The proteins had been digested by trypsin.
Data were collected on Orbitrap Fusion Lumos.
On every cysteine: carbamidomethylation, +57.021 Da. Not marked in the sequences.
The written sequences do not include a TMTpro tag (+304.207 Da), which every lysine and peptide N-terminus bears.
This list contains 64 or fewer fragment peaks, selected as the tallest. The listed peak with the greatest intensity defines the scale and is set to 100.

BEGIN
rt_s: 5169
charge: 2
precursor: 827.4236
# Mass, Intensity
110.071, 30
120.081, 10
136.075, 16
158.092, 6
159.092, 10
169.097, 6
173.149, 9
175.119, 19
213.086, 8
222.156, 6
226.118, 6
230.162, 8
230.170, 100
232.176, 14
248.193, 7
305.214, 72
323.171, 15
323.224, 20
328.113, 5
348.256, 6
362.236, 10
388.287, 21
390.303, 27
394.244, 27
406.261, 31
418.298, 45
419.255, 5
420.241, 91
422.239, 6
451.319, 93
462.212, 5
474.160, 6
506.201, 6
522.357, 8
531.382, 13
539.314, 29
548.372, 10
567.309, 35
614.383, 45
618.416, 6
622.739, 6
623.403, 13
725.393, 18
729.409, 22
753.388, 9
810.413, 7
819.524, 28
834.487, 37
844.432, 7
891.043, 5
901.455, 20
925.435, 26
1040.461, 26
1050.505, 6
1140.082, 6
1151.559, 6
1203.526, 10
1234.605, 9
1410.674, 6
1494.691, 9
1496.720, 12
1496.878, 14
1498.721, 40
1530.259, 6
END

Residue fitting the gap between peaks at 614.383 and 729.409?
They sit 115.026 apart, and that matches aspartate (D) (residue mass 115.027).

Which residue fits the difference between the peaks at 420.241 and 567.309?
The gap equals 147.068 and corresponds to phenylalanine (F), which has a residue mass of 147.068.

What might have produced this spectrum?
#1 DFWGDDYK | 99%

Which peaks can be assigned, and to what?
451.319 (y1) | 614.383 (y2) | 729.409 (y3) | 844.432 (y4) | 901.455 (y5) | 1234.605 (y7) | 420.241 (b1) | 567.309 (b2) | 753.388 (b3) | 810.413 (b4) | 925.435 (b5) | 1040.461 (b6) | 1203.526 (b7) | 539.314 (a2) | 725.393 (a3) | 474.160 (WGDD internal) | 506.201 (FWGD internal) | 120.081 (Imm-F) | 136.075 (Imm-Y) | 159.092 (Imm-W) | 305.214 (intact tag)